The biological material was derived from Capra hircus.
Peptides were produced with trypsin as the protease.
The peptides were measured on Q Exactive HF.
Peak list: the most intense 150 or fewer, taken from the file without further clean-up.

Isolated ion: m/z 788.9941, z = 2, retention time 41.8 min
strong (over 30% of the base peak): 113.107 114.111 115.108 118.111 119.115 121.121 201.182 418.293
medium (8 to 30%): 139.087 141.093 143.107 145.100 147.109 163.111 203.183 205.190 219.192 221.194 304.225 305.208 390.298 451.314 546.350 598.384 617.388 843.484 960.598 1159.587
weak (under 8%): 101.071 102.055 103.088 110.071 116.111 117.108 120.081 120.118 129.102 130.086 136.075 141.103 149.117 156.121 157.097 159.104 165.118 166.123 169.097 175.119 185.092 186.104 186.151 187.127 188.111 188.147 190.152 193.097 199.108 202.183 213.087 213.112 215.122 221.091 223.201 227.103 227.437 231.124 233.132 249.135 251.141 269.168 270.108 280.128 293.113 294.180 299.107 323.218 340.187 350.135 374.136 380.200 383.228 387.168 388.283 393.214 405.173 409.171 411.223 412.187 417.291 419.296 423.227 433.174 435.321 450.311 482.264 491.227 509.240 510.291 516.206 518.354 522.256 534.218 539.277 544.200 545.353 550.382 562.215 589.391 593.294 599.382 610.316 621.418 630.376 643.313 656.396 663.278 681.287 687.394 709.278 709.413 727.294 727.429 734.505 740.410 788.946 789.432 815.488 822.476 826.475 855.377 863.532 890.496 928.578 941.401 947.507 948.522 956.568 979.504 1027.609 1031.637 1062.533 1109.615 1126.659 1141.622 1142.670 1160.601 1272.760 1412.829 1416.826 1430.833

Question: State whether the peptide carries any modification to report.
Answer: The answer is yes: an iTRAQ 8-plex tag on the N-terminus and an iTRAQ 8-plex tag on K9.

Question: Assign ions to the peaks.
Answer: 114.111 (reporter ion); 113.107 (reporter ion); 115.108 (reporter ion); 119.115 (reporter ion); 118.111 (reporter ion); 121.121 (reporter ion); 418.293 (b1); 451.314 (y1); 546.350 (b2); 305.208 (whole tag); 617.388 (b3); 390.298 (a1); 960.598 (y6); 843.484 (b5); 550.382 (y2); 411.223 (int. APEL); 1027.609 (b7); 956.568 (b6); 340.187 (int. PEL); 589.391 (a3); 621.418 (y3); 518.354 (a2); 1031.637 (y7); 734.505 (y4); 419.296 (b1 isotope); 1126.659 (b8); 116.111 (reporter ion); 120.118 (reporter ion); 510.291 (int. PELAV); 117.108 (reporter ion); 1142.670 (y8-NH3); 815.488 (a5); 928.578 (a6); 101.071 (imm Q); 102.055 (imm E); 863.532 (y5)

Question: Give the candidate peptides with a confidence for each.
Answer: (+304.21)-LQAPELAVK(+304.21)
Reliability: firm
Likely interfering peptide: (+304.21)-LPDGYEFK(+304.21) [z=2] - 598.384 (y2); 630.376 (b3); 687.394 (b4); 727.429 (y3); 947.507 (y5); 979.504 (b6); 1062.533 (y6); 1159.587 (y7)